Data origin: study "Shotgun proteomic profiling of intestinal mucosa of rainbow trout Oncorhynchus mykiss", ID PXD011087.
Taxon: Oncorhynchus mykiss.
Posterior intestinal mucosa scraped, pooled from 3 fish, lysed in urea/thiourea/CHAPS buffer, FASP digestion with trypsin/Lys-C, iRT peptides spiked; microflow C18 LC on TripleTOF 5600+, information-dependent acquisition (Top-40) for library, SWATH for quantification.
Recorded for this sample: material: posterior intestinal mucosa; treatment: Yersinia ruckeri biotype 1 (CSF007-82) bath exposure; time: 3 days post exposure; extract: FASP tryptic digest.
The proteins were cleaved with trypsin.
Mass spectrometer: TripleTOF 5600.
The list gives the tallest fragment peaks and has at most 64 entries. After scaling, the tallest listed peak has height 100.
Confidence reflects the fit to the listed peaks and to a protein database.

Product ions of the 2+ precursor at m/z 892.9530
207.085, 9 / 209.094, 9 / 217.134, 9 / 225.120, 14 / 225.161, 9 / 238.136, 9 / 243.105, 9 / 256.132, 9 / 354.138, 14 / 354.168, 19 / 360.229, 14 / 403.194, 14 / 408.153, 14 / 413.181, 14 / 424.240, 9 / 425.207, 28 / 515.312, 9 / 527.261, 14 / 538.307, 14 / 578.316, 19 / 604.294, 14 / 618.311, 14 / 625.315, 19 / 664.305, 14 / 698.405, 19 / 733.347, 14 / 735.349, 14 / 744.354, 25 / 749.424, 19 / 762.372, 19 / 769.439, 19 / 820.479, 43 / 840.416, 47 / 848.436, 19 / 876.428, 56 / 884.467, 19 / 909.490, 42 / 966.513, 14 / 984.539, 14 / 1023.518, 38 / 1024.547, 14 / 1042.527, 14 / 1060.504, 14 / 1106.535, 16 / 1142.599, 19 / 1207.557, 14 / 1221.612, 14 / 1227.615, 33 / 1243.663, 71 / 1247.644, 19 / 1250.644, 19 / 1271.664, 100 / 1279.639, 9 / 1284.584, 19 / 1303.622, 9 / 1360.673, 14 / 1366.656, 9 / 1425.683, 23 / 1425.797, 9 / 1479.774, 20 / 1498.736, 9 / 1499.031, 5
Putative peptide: [Gln->pyro-Glu]-QIEAISHNPSFAFNVK (99%)
Formula: C82H121N21O24 | Calculated mass: 1783.8893 Da | Mass error: +1.2 ppm | Explained intensity: 28% | Cleavages seen: 9 of 15 | Stretches of unproven order: Q1-I2, I5-S6, P9-S10, A12-F13, N14-K16
Marked peaks: 360.229: y3 | 909.490: y8 | 1023.518: y9 | 225.120: b2 | 354.168: b3 | 425.207: b4 | 625.315: b6 | 762.372: b7 | 876.428: b8 | 1060.504: b10 | 1207.557: b11 | 604.294: b11++ | 1425.683: b13 | 744.354: b7-H2O